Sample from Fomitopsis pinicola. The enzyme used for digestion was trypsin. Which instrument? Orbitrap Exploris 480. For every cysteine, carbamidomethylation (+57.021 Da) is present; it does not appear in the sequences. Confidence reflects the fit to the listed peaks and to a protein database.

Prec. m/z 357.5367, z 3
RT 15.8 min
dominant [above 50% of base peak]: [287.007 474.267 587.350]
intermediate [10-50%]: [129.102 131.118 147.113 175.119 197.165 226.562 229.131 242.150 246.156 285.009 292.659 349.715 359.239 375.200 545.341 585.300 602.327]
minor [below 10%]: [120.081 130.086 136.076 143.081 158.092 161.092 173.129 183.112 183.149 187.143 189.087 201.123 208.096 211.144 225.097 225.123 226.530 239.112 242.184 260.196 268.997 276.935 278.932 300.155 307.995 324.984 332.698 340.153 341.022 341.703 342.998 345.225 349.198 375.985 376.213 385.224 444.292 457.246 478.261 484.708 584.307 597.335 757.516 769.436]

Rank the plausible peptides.
STLSHTVVAR
Probability correct: 99%
Not ruled out: -

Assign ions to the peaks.
y1-NH3 158.092 | a2 161.092 | y1 175.119 | b2 189.087 | y2-NH3 229.131 | y2 246.156 | y6-H2O 2+ 332.698 | y6 2+ 341.703 | y3 345.225 | y7-H2O 2+ 376.213 | y7 2+ 385.224 | y4 444.292 | y5 545.341 | y7 769.436

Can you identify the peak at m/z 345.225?
That peak, m/z 345.225, is y3: the last 3 residues (VAR), charge 1+.

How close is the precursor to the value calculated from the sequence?
Against the calculated m/z of 357.5366, the error is +0.2 ppm.

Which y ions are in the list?
y1, y2, y3, y4, y5, y6 and y7.

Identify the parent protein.
Probable cytosolic iron-sulfur protein assembly protein 1 (CIA1, S8DXS6, Fomitopsis schrenkii), residues 316 to 325.